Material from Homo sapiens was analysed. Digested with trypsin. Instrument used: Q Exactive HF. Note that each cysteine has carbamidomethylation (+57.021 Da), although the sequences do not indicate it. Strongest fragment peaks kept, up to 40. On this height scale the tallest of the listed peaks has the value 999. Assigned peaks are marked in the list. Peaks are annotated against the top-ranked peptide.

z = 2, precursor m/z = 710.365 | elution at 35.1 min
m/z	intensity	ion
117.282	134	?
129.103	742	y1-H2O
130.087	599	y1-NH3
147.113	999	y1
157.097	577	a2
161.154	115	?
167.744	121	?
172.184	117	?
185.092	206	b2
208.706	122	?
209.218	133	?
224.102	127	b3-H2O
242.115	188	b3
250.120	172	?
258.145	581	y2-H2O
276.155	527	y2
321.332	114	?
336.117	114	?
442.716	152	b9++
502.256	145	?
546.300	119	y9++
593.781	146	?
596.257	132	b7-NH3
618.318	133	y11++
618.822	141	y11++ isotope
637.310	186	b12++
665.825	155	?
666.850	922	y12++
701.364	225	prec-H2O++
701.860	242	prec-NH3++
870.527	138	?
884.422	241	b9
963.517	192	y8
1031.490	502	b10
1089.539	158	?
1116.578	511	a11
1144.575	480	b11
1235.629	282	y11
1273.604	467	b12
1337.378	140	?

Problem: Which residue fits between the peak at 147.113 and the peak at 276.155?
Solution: The observed gap, 129.042, agrees with the residue mass of glutamate (E), 129.043.

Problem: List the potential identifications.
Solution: SPGSQGVRDFIEK
Reliability: 99%
Competing matches: -

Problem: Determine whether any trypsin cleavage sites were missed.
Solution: 1 found, after R8.

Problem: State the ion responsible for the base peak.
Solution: The ion y1 gives the peak at m/z 147.113; it corresponds to the last residue (K), charge 1+.

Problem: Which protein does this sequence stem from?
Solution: NADH dehydrogenase [ubiquinone] 1 alpha subcomplex subunit 2 (NDUFA2, O43678), residues 27 to 39.